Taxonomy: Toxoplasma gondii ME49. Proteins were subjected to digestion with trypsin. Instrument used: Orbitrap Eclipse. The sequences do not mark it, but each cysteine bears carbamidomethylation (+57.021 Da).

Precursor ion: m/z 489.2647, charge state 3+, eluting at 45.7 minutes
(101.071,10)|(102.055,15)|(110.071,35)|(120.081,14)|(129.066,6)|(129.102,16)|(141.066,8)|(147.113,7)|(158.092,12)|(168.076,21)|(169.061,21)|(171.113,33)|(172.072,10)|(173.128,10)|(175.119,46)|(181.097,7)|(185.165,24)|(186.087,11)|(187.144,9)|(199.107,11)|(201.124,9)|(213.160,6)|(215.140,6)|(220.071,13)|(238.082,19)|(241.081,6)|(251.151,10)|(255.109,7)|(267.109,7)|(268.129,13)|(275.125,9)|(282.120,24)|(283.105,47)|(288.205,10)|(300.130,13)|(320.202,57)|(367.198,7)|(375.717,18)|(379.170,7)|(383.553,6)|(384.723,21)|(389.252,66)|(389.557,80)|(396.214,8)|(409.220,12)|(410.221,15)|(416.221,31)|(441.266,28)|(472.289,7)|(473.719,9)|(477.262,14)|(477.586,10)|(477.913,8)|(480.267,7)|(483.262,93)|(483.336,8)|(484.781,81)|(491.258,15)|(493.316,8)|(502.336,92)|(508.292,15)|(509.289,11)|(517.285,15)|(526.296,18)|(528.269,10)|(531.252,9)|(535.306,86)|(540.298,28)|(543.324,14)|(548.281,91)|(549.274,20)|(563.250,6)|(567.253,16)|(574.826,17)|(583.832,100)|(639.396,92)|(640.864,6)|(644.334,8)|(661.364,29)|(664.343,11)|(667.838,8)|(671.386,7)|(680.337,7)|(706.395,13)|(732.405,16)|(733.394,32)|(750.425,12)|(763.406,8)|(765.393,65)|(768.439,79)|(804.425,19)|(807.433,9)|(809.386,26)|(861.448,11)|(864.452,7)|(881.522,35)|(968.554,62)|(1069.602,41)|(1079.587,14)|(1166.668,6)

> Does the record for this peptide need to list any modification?
None.

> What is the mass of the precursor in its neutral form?
Evaluating 3 × (m/z − 1.00728) gives 1464.772 Da.

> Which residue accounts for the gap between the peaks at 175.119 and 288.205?
A difference of 113.086 is observed; it matches leucine or isoleucine (L/I), residue mass 113.084.

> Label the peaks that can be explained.
175.119 [y1 +R], 288.205 [y2 +I], 389.252 [y3 +T], 502.336 [y4 +L], 639.396 [y5 +H], 320.202 [y5++], 768.439 [y6 +E], 384.723 [y6++], 881.522 [y7 +L], 441.266 [y7++], 968.554 [y8 +S], 484.781 [y8++], 1069.602 [y9 +T], 535.306 [y9++], 583.832 [y10++ +P], 389.557 [y10+++], 186.087 [b2 +QG], 300.130 [b3 +N], 750.425 [y6-H2O], 375.717 [y6-H2O++], 526.296 [y9-H2O++], 574.826 [y10-H2O++], 168.076 [b2-H2O], 169.061 [b2-NH3], 282.120 [b3-H2O], 283.105 [b3-NH3], 379.170 [b4-H2O], 567.253 [b6-H2O], 680.337 [b7-H2O], 809.386 [b8-H2O], 101.071 [a1], 158.092 [a2], 483.262 [precursor-H2O+++], 733.394 [precursor++], 171.113 [PT-CO internal], 172.072 [GN internal], 173.128 [SL-CO internal], 181.097 [PT-H2O internal], 187.144 [LT-CO internal], 199.107 [PT internal], 201.124 [SL internal], 215.140 [LT internal], 251.151 [HL internal], 267.109 [EH internal], 528.269 [PTSLE internal], 102.055 [imm. E], 110.071 [imm. H]

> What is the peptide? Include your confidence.
QGNPTSLEHLTIR
Reliability: 99%